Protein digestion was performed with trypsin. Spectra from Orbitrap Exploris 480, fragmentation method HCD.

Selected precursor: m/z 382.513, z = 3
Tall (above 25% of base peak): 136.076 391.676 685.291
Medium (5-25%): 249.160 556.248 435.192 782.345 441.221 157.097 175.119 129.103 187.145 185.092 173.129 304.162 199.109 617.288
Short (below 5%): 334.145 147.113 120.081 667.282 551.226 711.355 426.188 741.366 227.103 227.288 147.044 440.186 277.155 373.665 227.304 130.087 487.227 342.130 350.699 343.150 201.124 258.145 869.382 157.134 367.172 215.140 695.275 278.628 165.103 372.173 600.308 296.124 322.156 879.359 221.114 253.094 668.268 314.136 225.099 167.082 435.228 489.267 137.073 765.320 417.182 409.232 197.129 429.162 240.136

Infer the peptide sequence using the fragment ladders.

For precursor m/z 382.513 and charge 3+: neutral mass 1144.517 Da.

With water plus a proton (19.018) as the starting point, the y ladder from the C-terminus reads:
y1 175.119: +156.101 = R
y2 304.162: +129.043 = E
y3 441.221: +137.059 = H
y4 556.248: +115.027 = D
y5 685.291: +129.043 = E
y6 782.345: +97.054 = P
y7 869.382: +87.037 = S
Last y -> MH+ (whole peptide): 276.14 = a gap consistent with L/I + Y

Putting the steps together: {276.14}SPEDHER. This is not a full sequence.

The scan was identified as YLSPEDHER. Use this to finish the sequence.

276.14 = YL (calculated 276.147)
Peptide mass: 1144.515 Da (calculated).

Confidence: near certain
Annotated peaks:
  175.119 y1 +R
  304.162 y2 +E
  441.221 y3 +H
  221.114 y3²⁺
  556.248 y4 +D
  278.628 y4²⁺
  685.291 y5 +E
  343.150 y5²⁺
  782.345 y6 +P
  391.676 y6²⁺
  869.382 y7 +S
  435.192 y7²⁺
  277.155 b2 +YL
  667.282 y5-H2O
  668.268 y5-NH3
  334.145 y5-H2O²⁺
  765.320 y6-NH3
  426.188 y7-H2O²⁺
  249.160 a2
  157.097 SP-CO internal
  167.082 SP-H2O internal
  173.129 LS-CO internal
  185.092 SP internal
  199.109 PE-CO internal
  201.124 LS internal
  225.099 DH-CO internal
  227.103 PE internal
  253.094 DH internal
  296.124 SPE-H2O internal
  314.136 SPE internal
  342.130 PED internal
  429.162 SPED internal
  136.076 Imm-Y